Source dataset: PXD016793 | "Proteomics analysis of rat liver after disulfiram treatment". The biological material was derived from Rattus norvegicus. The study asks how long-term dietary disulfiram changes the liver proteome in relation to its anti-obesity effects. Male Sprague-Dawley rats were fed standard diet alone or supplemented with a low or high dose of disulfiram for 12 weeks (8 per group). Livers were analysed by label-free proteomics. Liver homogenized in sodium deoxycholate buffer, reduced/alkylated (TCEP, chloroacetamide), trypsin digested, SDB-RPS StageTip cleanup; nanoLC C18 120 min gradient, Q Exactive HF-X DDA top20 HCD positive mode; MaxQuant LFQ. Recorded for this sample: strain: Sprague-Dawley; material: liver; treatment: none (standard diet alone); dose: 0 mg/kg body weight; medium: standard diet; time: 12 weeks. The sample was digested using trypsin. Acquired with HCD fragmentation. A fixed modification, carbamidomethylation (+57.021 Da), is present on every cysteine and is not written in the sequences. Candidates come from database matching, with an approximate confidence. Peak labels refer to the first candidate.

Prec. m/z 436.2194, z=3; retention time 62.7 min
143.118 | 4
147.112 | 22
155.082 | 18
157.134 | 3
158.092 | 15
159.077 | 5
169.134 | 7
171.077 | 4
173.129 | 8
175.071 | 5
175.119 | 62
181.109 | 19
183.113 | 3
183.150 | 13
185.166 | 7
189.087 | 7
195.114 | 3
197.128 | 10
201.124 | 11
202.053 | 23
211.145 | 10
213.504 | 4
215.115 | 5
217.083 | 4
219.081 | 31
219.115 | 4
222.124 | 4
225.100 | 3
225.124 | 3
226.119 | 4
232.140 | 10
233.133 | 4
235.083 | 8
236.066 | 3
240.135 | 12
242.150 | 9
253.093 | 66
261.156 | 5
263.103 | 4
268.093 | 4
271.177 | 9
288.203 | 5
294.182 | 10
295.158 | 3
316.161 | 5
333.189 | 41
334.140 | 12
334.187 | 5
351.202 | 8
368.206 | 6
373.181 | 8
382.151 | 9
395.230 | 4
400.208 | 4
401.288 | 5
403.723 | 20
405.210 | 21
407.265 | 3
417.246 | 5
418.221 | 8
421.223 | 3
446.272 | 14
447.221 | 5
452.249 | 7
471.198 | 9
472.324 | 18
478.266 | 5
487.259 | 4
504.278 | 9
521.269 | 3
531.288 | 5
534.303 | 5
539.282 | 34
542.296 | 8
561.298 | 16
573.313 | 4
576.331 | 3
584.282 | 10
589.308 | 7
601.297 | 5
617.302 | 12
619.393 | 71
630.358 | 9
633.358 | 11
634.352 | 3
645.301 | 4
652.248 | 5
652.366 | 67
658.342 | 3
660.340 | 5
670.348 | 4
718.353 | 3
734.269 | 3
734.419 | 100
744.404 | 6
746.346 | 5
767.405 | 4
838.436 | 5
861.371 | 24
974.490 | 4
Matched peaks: 175.119: y1; 333.189: y3; 861.371: b7; 561.298: y5; 158.092: y1-NH3; 446.272: y4; 617.302: b5; 232.140: y2; 373.181: b3; 589.308: a5; 189.087: a2; 316.161: y3-NH3; 215.115: y2-NH3; 746.346: b6; 601.297: y10-H2O²⁺; 217.083: b2; 718.353: a6
Proposed sequence: SERPFEDITGR
Confidence in the match: firm, 99%
Mods: none
Residues the ladder does not order: S1-E2, P4-F5
Probably mixed in: AM[Oxidation]LSTGFK, charge 2, m/z 435.72; its peaks: 147.112: y1; 219.081: b2; 294.182: y2; 351.202: y3; 452.249: y4; 539.282: y5; 652.366: y6